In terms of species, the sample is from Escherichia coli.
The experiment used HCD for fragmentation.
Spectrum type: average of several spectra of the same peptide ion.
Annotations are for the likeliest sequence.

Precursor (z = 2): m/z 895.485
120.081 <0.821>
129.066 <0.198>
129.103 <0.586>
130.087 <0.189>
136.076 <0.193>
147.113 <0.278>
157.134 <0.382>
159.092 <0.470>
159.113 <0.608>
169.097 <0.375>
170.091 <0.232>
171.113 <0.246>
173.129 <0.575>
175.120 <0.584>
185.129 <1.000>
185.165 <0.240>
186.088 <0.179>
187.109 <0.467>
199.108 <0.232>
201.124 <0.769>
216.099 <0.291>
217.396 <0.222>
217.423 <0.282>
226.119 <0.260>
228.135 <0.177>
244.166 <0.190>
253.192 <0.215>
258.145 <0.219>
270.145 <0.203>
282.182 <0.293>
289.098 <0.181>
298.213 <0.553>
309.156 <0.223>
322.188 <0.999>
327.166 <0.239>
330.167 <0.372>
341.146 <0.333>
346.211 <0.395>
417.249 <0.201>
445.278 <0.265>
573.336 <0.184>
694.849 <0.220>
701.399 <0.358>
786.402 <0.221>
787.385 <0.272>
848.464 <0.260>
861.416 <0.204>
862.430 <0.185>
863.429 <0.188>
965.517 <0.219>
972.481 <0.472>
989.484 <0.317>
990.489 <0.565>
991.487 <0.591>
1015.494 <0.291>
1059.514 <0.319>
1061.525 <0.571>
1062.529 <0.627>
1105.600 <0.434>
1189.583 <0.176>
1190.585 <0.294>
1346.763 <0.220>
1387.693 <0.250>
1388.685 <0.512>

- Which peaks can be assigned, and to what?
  {"185.129": "b(2)", "120.081": "immonium F", "129.103": "y(1)-H2O", "298.213": "b(3)", "1105.600": "y(10)", "346.211": "y(3)", "157.134": "a(2)", "701.399": "y(6)", "147.113": "y(1)", "445.278": "y(4)", "848.464": "y(7)", "258.145": "y(2)-NH3", "130.087": "y(1)-NH3", "573.336": "y(5)"}

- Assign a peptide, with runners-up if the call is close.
  IAIVNM[Carbamyl]GSLFQQVAQK (99%)

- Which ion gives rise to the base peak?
  The peak at m/z 185.129 is the ion b(2), which here means the first 2 residues (IA), charge 1+.

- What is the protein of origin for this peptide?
  Chaperone protein Skp (skp, P0AEU7), residues 24 to 39.

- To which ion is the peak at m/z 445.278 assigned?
  The identity of the m/z 445.278 peak is y(4): the last 4 residues (VAQK), charge 1+.